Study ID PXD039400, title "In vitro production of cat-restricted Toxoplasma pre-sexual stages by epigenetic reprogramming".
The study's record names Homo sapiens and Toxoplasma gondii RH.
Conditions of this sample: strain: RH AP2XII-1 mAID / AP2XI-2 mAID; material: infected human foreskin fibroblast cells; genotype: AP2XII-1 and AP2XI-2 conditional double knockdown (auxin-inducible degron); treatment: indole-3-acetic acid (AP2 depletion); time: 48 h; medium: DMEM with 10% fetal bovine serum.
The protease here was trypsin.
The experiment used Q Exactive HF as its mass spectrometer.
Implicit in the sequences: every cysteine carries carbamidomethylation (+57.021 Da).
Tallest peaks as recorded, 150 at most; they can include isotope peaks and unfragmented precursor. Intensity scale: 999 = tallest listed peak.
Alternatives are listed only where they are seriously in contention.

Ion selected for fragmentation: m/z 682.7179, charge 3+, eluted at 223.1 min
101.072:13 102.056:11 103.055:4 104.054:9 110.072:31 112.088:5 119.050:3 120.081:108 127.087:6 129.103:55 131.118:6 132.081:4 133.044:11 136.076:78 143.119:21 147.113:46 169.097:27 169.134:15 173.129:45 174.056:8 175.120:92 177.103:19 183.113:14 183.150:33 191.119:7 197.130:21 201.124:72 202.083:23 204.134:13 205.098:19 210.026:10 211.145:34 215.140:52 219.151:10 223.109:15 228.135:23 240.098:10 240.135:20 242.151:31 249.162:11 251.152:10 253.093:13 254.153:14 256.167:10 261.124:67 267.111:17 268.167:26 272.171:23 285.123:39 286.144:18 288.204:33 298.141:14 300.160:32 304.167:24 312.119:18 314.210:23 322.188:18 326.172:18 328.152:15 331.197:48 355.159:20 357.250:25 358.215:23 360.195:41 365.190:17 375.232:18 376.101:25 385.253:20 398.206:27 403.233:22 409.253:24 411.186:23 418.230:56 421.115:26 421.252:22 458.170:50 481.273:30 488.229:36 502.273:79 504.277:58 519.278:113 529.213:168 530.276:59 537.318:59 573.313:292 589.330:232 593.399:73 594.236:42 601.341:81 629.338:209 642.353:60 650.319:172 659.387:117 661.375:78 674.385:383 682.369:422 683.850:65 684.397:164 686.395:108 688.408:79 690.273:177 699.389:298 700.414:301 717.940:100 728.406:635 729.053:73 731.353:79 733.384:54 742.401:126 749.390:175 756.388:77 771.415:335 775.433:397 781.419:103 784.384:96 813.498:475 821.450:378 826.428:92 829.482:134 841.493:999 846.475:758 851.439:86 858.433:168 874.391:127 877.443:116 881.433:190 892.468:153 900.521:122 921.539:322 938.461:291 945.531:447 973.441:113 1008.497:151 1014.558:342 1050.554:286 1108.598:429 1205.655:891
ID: RQASSVVLPYVASVAETIR [high, 99%]
Modified residues: none; Formula: C90H152N26O28; Theoretical neutral mass: 2045.1269 Da; Mass error: +2.4 ppm; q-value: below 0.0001; Observed mass: 2045.132 Da; Residues whose order the peaks leave open: R1-S5, A15-T17
Fragment assignments:
101.07: Imm-Q
102.06: Imm-E
112.09: Imm-R-NH3
136.08: Imm-Y
175.12: y1
288.20: y2
360.20: int(PYV)
421.25: b8(2+)
502.27: a5
530.28: b5
589.33: y5
601.34: a6
629.34: b6
688.41: y6
700.41: a7
728.41: b7
775.43: y7
813.50: a8
841.49: b8
846.48: y8
945.53: y9
1108.60: y10
1205.66: y11